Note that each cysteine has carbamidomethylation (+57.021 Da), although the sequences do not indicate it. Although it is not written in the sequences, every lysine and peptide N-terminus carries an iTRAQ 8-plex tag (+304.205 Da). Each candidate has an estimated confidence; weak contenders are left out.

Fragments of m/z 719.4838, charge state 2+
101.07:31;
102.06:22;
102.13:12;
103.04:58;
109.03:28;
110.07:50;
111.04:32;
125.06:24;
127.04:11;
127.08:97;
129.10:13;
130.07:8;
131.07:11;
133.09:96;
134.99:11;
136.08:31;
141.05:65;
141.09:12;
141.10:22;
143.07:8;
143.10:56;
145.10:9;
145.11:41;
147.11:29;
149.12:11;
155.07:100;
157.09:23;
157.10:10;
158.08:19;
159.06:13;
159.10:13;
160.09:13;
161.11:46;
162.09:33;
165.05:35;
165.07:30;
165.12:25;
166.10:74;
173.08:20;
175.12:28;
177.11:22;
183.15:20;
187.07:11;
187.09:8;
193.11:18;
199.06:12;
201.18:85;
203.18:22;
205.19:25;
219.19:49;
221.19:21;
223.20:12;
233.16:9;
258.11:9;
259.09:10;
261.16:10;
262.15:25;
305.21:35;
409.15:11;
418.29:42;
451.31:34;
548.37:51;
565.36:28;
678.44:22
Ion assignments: {"548.37": "y2", "418.29": "b1", "305.21": "whole tag", "451.31": "y1", "565.36": "b2", "678.44": "b3"}
Peptide candidates:
#1 LFIVIPK 0.90
Chemical formula: C57[13C]14H120N14[15N]2O14
Calculated mass: 1436.9580 Da
Share of listed intensity explained: 11%
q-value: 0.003
Precursor neutral mass: 1436.953 Da
Order not fixed by the main ion series: V4-I5

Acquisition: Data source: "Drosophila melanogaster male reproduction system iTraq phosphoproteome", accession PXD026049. The material is from Drosophila melanogaster. Sample details: material: male reproductive system (testis, accessory gland, ejaculatory duct, ejaculatory bulb); extract: TiO2 phosphopeptide enrichment; mixed conditions: Wolbachia wMel-infected and uninfected males, 3 replicates each. Digested with trypsin. Data were collected with HCD fragmentation on Q Exactive HF.